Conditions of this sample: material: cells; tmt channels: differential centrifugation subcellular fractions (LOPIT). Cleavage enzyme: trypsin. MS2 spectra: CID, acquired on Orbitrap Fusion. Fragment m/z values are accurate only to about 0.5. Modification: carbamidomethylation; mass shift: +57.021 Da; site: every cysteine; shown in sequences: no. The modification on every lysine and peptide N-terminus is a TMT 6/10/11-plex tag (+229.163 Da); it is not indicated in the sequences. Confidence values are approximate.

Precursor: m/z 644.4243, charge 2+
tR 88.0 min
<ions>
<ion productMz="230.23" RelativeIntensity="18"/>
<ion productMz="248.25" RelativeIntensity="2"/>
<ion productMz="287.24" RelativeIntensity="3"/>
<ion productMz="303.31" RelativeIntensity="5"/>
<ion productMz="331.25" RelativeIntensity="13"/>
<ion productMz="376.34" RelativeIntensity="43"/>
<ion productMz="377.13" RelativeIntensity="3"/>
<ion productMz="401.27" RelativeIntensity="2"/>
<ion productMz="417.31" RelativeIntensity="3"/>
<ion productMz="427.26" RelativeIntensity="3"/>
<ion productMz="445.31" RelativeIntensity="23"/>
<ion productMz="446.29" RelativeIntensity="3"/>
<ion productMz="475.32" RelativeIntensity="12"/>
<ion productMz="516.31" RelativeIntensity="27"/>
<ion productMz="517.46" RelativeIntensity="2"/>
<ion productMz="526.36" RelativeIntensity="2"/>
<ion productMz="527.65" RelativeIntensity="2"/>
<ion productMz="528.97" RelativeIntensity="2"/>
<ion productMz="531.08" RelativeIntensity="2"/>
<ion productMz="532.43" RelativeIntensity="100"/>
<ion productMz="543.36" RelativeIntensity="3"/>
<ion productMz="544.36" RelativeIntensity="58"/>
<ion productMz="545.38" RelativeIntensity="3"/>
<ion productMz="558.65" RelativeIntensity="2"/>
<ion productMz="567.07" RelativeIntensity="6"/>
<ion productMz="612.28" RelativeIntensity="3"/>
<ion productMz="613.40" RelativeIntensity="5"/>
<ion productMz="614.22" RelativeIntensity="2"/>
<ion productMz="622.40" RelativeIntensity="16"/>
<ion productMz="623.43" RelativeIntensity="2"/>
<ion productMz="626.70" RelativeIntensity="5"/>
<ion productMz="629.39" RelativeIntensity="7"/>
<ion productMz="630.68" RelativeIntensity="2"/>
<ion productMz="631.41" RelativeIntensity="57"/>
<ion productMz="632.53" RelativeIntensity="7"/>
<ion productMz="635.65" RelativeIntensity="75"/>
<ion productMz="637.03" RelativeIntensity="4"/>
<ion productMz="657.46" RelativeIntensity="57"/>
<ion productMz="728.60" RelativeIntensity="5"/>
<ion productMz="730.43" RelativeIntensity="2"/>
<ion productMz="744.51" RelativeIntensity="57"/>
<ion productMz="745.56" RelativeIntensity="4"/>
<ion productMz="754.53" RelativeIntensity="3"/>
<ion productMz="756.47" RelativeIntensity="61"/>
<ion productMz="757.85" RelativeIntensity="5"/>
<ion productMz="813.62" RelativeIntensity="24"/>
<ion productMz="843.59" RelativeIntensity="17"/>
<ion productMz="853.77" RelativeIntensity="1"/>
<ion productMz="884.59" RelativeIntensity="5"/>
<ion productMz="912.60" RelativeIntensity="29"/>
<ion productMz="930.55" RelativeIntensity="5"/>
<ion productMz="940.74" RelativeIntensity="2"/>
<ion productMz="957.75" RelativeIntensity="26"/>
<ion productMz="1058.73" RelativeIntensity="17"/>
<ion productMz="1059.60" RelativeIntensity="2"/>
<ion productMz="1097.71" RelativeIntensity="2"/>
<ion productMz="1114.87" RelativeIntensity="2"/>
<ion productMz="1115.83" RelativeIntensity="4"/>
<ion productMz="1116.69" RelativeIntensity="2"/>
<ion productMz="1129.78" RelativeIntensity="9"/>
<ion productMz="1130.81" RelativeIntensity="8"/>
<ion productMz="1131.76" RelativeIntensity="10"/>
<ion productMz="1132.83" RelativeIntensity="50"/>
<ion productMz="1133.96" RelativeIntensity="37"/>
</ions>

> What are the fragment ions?
- 376.34: y1
- 475.32: y2
- 532.43: y3
- 631.41: y4
- 744.51: y5
- 843.59: y6
- 957.75: y7
- 331.25: b1
- 445.31: b2
- 544.36: b3
- 657.46: b4
- 756.47: b5
- 813.62: b6
- 912.60: b7
- 427.26: b2-H2O
- 526.36: b3-H2O
- 303.31: a1
- 417.31: a2
- 516.31: a3
- 728.60: a5
- 884.59: a7
- 635.65: p-H2O^2
- 446.29: b2 13C
- 545.38: b3 13C
- 632.53: y4 13C
- 745.56: y5 13C

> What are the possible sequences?
TNVLVGVK [99%]

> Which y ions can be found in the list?
y1, y2, y3, y4, y5, y6 and y7.

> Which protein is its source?
Ribosomal RNA-processing protein 42 (PAPYR_3831, A0ABQ8URE8), residues 56 to 63.